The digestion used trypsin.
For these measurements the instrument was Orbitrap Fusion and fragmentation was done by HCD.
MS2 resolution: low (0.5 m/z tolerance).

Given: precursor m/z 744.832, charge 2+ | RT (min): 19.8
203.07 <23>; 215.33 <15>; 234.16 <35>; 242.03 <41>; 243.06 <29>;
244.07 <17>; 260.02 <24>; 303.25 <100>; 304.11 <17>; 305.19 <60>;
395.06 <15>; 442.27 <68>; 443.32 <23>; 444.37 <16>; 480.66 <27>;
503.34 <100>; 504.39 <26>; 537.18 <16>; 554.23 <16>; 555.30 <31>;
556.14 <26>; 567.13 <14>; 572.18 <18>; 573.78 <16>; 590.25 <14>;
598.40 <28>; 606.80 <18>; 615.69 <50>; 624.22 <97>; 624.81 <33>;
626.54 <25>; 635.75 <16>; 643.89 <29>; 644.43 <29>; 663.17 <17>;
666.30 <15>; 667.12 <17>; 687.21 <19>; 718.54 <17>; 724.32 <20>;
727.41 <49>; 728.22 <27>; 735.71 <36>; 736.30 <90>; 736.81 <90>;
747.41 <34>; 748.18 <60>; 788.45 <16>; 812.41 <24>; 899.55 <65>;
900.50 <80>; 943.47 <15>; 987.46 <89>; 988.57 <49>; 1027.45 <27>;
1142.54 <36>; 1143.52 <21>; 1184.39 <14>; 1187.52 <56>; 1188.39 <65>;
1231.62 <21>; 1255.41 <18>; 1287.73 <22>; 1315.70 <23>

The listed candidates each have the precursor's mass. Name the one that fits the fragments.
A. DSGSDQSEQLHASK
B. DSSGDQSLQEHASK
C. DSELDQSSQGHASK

Best fit: A

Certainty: secure
Marked peaks:
* 234.16 = y2
* 305.19 = y3
* 442.27 = y4
* 555.30 = y5
* 812.41 = y7
* 899.55 = y8
* 1027.45 = y9
* 1142.54 = y10
* 643.89 = y12²⁺
* 203.07 = b2
* 260.02 = b3
* 590.25 = b6
* 1184.39 = b11
* 1255.41 = b12
* 666.30 = y6-NH3
* 242.03 = b3-H2O
* 572.18 = b6-H2O
* 736.30 = precursor-H2O²⁺
* 736.81 = precursor-NH3²⁺
* 443.32 = y4 13C
* 1143.52 = y10 13C